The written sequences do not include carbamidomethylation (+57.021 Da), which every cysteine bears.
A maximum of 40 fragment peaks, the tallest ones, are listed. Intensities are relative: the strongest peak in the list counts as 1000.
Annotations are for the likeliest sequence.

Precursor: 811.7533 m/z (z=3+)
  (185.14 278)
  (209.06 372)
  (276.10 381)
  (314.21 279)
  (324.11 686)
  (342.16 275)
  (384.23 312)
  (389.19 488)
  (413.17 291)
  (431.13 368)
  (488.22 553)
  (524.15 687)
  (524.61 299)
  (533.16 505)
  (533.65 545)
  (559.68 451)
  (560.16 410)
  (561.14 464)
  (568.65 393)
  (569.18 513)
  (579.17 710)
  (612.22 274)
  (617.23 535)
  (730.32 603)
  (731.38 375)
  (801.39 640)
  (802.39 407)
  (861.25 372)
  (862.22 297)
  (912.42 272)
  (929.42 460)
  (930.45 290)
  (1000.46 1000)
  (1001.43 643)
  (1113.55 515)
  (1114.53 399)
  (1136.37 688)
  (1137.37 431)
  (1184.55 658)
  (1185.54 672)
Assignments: y2 +EK 276.10, y3 +L 389.19, y4 +V 488.22, y5 +E 617.23, y6 +I 730.32, y7 +A 801.39, y8 +Q 929.42, y9 +A 1000.46, y10 +I 1113.55, y11 +A 1184.55, b2 +AH 209.06, b3 +D 324.11, b6 +PGT 579.17, b9 +PNA 861.25, b9++ 431.13, b11++ +M(+15.99)G 533.65, b12 +A 1136.37, b12++ 569.18, y8-NH3 912.42, b6-H2O 561.14, y7 M+1 802.39, y8 M+1 930.45, y9 M+1 1001.43, y10 M+1 1114.53, b12 M+1 1137.37
Rank 1: AHDPGTPNAM(+15.99)GAIAIAQAIEVLEK
Estimated confidence: firm
Runners-up: none
Modified residues: oxidation on M10
Formula: C105H173N29O35S
Calculated monoisotopic mass: 2432.2370 Da
Precursor mass error: +0.5 ppm
Cleavages seen: 16 of 23
Source protein: Aminotransferase, class V (Tery_0201, Q119Y4)
Position in protein: 286-309
Protein's organism: Trichodesmium erythraeum
Order not shown by the fragments: A1-H2, P4-T6, P7-A9, M10-G11, E23-K24

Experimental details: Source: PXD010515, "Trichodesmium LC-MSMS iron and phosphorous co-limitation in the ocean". The sample was prepared from Trichodesmium erythraeum IMS101. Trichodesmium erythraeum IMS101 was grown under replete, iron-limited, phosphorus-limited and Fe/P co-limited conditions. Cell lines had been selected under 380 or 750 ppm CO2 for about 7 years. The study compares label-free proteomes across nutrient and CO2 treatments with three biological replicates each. Sample conditions: strain: IMS101. Digest: trypsin. Instrument = Orbitrap Fusion. Fragment tolerance: 0.5 m/z.